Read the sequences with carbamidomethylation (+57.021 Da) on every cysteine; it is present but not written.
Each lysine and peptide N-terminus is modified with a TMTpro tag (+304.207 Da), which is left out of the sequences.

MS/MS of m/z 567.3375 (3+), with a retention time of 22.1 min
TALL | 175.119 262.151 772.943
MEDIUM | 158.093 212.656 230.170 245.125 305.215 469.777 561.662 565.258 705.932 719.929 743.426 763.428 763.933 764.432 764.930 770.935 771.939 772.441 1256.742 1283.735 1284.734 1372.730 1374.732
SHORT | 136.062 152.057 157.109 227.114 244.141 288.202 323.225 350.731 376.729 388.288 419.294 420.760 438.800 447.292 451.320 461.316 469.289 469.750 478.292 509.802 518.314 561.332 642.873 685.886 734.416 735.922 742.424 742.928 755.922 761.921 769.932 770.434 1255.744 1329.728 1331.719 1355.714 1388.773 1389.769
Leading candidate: RKLESSESR
Confidence: 0.98
Not ruled out: none
Intensity explained: 33% | Backbone bonds with an ion: 4 of 8 | Taxon: Mus musculus | Precursor neutral mass: 1698.991 Da | Order taken from the database: K2-E4, S5-E7
Labelled peaks:
* 175.12 = y1
* 262.15 = y2
* 565.26 = y5
* 461.32 = b1
* 719.93 = b7++
* 157.11 = y1-H2O
* 158.09 = y1-NH3
* 244.14 = y2-H2O
* 245.13 = y2-NH3
* 438.80 = b2-NH3++
* 561.33 = parent-H2O+++
* 561.66 = parent-NH3+++
* 305.22 = cleaved tag

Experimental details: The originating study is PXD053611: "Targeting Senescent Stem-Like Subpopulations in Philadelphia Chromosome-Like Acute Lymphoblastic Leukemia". Organism: Mus musculus. The study looks for mechanisms of therapeutic escape in CRLF2-rearranged Ph-like acute lymphoblastic leukemia patient-derived xenografts treated in vivo with the JAK inhibitor ruxolitinib. Leukemia cells harvested at five treatment timepoints from two xenograft models were combined in one TMT16 phosphoproteomics pool. The pool was fractionated, and each run is one fraction. Sample details: run type: fraction series; material: leukemia cells from xenograft; health: CRLF2-rearranged Ph-like B-cell acute lymphoblastic leukemia; treatment: ruxolitinib in vivo; extract: TiO2 phosphopeptide enrichment; mixed channels: ruxolitinib 0, 3, 7, 28, 56 days in two xenograft models; fraction: 11. Peptides were generated by digestion with trypsin. The measurements used Q Exactive HF as the mass spectrometer and HCD for fragmentation.